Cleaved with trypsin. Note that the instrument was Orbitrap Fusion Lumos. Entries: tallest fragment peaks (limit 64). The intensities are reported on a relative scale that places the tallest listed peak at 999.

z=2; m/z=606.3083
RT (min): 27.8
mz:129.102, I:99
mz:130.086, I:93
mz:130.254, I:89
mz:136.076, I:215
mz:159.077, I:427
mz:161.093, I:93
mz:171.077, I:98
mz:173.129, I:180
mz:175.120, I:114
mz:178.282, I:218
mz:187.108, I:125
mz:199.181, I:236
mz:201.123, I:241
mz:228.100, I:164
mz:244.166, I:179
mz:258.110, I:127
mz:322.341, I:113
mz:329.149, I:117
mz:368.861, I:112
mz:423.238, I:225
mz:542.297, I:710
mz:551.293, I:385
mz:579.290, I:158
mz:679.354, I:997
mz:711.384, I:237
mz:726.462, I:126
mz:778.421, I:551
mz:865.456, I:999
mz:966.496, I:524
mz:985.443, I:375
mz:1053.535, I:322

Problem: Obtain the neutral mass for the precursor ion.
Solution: Take the m/z, subtract 1.00728, multiply what remains by 2, and you get 1210.602 Da.

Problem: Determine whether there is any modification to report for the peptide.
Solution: Modifications to report: none.

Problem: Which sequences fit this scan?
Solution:
1. TGSTSVQQTFR | 99%

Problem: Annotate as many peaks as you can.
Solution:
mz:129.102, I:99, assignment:unassigned
mz:130.086, I:93, assignment:unassigned
mz:130.254, I:89, assignment:unassigned
mz:136.076, I:215, assignment:unassigned
mz:159.077, I:427, assignment:b(2)
mz:161.093, I:93, assignment:unassigned
mz:171.077, I:98, assignment:unassigned
mz:173.129, I:180, assignment:unassigned
mz:175.120, I:114, assignment:y(1)
mz:178.282, I:218, assignment:unassigned
mz:187.108, I:125, assignment:int. SV
mz:199.181, I:236, assignment:unassigned
mz:201.123, I:241, assignment:unassigned
mz:228.100, I:164, assignment:b(3)-H2O
mz:244.166, I:179, assignment:unassigned
mz:258.110, I:127, assignment:unassigned
mz:322.341, I:113, assignment:unassigned
mz:329.149, I:117, assignment:b(4)-H2O
mz:368.861, I:112, assignment:unassigned
mz:423.238, I:225, assignment:y(3)
mz:542.297, I:710, assignment:unassigned
mz:551.293, I:385, assignment:y(4)
mz:579.290, I:158, assignment:unassigned
mz:679.354, I:997, assignment:y(5)
mz:711.384, I:237, assignment:unassigned
mz:726.462, I:126, assignment:unassigned
mz:778.421, I:551, assignment:y(6)
mz:865.456, I:999, assignment:y(7)
mz:966.496, I:524, assignment:y(8)
mz:985.443, I:375, assignment:unassigned
mz:1053.535, I:322, assignment:y(9)

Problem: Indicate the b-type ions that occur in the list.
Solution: b2.